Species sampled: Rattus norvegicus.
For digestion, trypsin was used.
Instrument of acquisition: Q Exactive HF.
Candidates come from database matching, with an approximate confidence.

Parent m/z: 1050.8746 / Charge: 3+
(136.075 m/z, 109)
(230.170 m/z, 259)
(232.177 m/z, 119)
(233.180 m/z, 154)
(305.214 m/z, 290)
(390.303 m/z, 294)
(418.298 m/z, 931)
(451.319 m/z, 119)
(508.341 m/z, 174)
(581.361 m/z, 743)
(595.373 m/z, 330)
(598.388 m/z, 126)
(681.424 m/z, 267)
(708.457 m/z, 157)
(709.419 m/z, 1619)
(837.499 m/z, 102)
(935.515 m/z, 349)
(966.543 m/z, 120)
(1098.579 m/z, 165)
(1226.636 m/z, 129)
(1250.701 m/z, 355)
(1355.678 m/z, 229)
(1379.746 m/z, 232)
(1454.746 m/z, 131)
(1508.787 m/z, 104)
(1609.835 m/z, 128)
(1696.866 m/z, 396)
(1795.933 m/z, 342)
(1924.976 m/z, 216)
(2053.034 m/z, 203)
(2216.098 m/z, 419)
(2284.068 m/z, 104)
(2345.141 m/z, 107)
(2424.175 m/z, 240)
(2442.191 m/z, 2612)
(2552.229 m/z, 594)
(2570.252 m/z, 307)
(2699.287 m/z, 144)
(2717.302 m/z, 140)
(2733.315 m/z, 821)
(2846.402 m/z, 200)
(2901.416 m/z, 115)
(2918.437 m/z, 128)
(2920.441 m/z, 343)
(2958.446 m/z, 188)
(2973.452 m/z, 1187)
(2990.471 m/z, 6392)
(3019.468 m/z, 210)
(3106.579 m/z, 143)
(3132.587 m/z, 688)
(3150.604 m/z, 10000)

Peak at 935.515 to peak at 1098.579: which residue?
They sit 163.064 apart, and that matches tyrosine (Y) (residue mass 163.063).

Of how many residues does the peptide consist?
It contains 21 residues.

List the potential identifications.
(tmtpro)-LYQPEYQEVSTEEQREEISGK(tmtpro)
Conf.: very high, 99%

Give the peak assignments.
y1 451.319 | y2 508.341 | y3 595.373 | y4 708.457 | y5 837.499 | y6 966.543 | y8 1250.701 | y9 1379.746 | y10 1508.787 | y11 1609.835 | y12 1696.866 | y13 1795.933 | y14 1924.976 | y15 2053.034 | y16 2216.098 | y17 2345.141 | y18 2442.191 | y19 2570.252 | y20 2733.315 | b1 418.298 | b2 581.361 | b3 709.419 | b5 935.515 | b6 1098.579 | b7 1226.636 | b8 1355.678 | b9 1454.746 | y18-18 2424.175 | y19-18 2552.229 | a1 390.303 | a3 681.424 | prec 3150.604 | imm Y 136.075 | cleaved tag 305.214

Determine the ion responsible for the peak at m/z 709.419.
At m/z 709.419: b3, corresponding to the first 3 residues (LYQ), charge 1+.

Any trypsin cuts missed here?
1 missed, following R15.

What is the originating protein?
Hypoxia up-regulated protein 1 (Hyou1, Q63617), residues 754 to 774.